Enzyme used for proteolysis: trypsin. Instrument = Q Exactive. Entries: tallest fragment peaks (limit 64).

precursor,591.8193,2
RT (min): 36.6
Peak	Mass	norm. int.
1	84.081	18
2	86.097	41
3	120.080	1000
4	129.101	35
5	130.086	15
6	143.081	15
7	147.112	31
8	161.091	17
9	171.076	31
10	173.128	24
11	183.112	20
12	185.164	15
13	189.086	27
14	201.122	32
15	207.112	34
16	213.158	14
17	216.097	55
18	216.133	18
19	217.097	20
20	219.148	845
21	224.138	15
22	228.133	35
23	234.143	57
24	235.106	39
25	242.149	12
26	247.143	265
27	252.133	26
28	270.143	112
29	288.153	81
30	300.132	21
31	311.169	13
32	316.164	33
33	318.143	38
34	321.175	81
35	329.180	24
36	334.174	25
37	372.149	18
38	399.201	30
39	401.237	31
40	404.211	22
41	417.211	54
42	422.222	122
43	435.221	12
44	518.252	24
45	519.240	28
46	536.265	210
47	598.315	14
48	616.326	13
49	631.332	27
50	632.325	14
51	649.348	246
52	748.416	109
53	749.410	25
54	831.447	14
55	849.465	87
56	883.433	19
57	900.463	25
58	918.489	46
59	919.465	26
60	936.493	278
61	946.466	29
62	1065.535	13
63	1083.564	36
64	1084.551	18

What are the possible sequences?
VFSTVINTSSK, 0.99

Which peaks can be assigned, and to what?
147.112 -> y1; 234.143 -> y2; 321.175 -> y3; 422.222 -> y4; 536.265 -> y5; 649.348 -> y6; 748.416 -> y7; 849.465 -> y8; 936.493 -> y9; 1083.564 -> y10; 247.143 -> b2; 334.174 -> b3; 435.221 -> b4; 129.101 -> y1-H2O; 130.086 -> y1-NH3; 216.133 -> y2-H2O; 404.211 -> y4-H2O; 518.252 -> y5-H2O; 519.240 -> y5-NH3; 631.332 -> y6-H2O; 632.325 -> y6-NH3; 831.447 -> y8-H2O; 918.489 -> y9-H2O; 919.465 -> y9-NH3; 316.164 -> b3-H2O; 417.211 -> b4-H2O; 219.148 -> a2; 161.091 -> internal ST-CO; 171.076 -> internal ST-H2O; 173.128 -> internal TV-CO; 183.112 -> internal TV-H2O; 185.164 -> internal VI-CO; 189.086 -> internal ST; 201.122 -> internal TV; 207.112 -> internal FS-CO; 213.158 -> internal VI; 216.097 -> internal NT; 217.097 -> internal FS-H2O; 228.133 -> internal IN; 235.106 -> internal FS; 270.143 -> internal STV-H2O; 288.153 -> internal STV; 311.169 -> internal INT-H2O; 329.180 -> internal INT; 401.237 -> internal STVI; 84.081 -> immonium K-NH3; 86.097 -> immonium L/I; 120.080 -> immonium F

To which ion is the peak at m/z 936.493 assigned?
At m/z 936.493: y9, corresponding to the last 9 residues (STVINTSSK), charge 1+.

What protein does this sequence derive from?
Lipoprotein (NITMOv2_0584, A0A0K2G7W4), residues 138 to 148.

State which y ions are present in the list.
y1, y2, y3, y4, y5, y6, y7, y8, y9 and y10.